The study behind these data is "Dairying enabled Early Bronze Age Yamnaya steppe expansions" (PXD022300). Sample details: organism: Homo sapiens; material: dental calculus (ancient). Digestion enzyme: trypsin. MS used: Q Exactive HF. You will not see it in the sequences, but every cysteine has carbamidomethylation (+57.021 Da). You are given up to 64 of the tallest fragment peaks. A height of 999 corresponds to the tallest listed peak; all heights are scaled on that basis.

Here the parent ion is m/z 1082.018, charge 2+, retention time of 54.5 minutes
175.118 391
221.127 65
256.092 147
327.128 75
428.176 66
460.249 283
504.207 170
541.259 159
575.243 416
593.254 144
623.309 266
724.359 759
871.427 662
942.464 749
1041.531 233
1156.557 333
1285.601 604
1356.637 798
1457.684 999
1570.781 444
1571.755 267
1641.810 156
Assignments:
- 460.249: y4
- 623.309: y5
- 724.359: y6
- 871.427: y7
- 942.464: y8
- 1041.531: y9
- 1156.557: y10
- 1285.601: y11
- 1356.637: y12
- 1457.684: y13
- 1570.781: y14
- 1641.810: y15
- 593.254: b6
- 504.207: b5-H2O
- 575.243: b6-H2O
- 221.127: a2
Peptide: FTDGTALTAEDVAFTYNQAK
Probability correct: 0.99
Chemical formula: C96H143N23O34
Share of listed intensity explained: 86%